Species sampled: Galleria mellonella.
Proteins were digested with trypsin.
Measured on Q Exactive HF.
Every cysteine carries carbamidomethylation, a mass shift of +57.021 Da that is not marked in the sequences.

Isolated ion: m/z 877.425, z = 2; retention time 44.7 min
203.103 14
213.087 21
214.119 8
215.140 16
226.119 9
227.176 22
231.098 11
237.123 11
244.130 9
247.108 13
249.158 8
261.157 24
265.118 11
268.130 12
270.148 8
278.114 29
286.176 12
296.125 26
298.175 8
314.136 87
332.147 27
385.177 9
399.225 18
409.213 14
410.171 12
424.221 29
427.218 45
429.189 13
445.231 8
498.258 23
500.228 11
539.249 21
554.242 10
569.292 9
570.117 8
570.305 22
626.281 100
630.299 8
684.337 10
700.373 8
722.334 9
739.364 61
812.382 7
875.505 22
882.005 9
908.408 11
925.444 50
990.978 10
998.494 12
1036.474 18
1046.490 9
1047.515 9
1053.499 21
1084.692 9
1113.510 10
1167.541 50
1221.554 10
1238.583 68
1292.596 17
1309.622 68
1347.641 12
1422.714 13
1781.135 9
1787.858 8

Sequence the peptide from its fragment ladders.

From precursor m/z 877.425 and charge 2+, the neutral mass comes to 1752.835 Da.

Reading from the C-terminal end, the y series starts at water plus a proton (19.018):
y2 261.157: +242.139 = a gap, perhaps E + L/I, or K + N
y3 424.221: +163.064 = Y
y4 539.249: +115.028 = D
y5 626.281: +87.032 = S
y6 739.364: +113.083 = L/I
y7 925.444: +186.080 = W
y8 1053.499: +128.055 = Q
y9 1167.541: +114.042 = N
y10 1238.583: +71.042 = A
y11 1309.622: +71.039 = A
y12 1422.714: +113.092 = L/I
From the last y ion to the whole peptide (MH+): 331.13 = a gap (residues unknown)

b ladder, read from the N-terminal end, beginning with a proton (1.007):
b2 231.098: +230.091 = a gap, perhaps E + T, or M + V
b3 332.147: +101.049 = T
b4 445.231: +113.084 = L/I

From these steps alone: {230.091}TLAANQWLSDY{242.139}. Each L may be isoleucine.

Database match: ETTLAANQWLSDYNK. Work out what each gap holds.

230.091: ET, 230.090 by calculation
242.139: NK, 242.138 by calculation
Total: 1752.832 Da calculated, 1752.835 Da from the precursor.

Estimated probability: 0.99
Fragment ions: y2 (261.157); y3 (424.221); y4 (539.249); y5 (626.281); y6 (739.364); y7 (925.444); y8 (1053.499); y9 (1167.541); y10 (1238.583); y11 (1309.622); y12 (1422.714); b2 (231.098); b3 (332.147); b4 (445.231); y2-NH3 (244.130); y6-NH3 (722.334); y8-NH3 (1036.474); y10-NH3 (1221.554); y11-NH3 (1292.596); b2-H2O (213.087); b3-H2O (314.136); b4-H2O (427.218); b5-H2O (498.258); b6-H2O (569.292); b8-NH3 (812.382); a2 (203.103); internal TL (215.140); internal YN (278.114); internal TLA (286.176); internal NQW (429.189); internal ANQW (500.228)